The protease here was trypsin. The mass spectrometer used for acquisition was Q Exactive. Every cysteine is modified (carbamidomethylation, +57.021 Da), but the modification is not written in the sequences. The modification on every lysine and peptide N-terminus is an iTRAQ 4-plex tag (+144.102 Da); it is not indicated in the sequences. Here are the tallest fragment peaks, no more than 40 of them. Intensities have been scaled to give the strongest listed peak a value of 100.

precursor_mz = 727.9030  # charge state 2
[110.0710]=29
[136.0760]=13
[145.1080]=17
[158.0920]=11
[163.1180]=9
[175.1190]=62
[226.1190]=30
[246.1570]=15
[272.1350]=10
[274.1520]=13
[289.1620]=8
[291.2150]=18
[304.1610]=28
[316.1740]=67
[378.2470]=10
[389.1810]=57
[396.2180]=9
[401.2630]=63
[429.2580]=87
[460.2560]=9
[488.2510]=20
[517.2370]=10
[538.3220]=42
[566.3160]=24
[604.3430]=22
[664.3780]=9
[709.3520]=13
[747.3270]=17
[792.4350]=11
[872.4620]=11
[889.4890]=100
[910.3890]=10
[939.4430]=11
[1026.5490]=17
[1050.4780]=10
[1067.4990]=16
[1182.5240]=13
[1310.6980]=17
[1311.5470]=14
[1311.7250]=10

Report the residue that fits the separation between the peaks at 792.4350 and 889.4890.
With a residue mass of 97.0528, proline (P) matches the gap of 97.0540.

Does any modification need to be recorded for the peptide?
No, nothing to report.

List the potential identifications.
GGGLHPQYVINR
Match confidence: 0.99

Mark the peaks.
175.1190 y1+ +R, 289.1620 y2+ +N, 664.3780 y5+ +YVI, 792.4350 y6+ +Q, 889.4890 y7+ +P, 1026.5490 y8+ +H, 316.1740 b3+ +GGG, 429.2580 b4+ +L, 566.3160 b5+ +H, 396.2180 b7++ +PQ, 158.0920 y1-NH3+, 272.1350 y2-NH3+, 872.4620 y7-NH3+, 401.2630 a4+, 538.3220 a5+, 226.1190 internal PQ, 389.1810 internal PQY, 488.2510 internal PQYV, 110.0710 Imm-H, 136.0760 Imm-Y, 145.1080 whole tag

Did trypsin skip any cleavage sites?
Missed cleavages: none.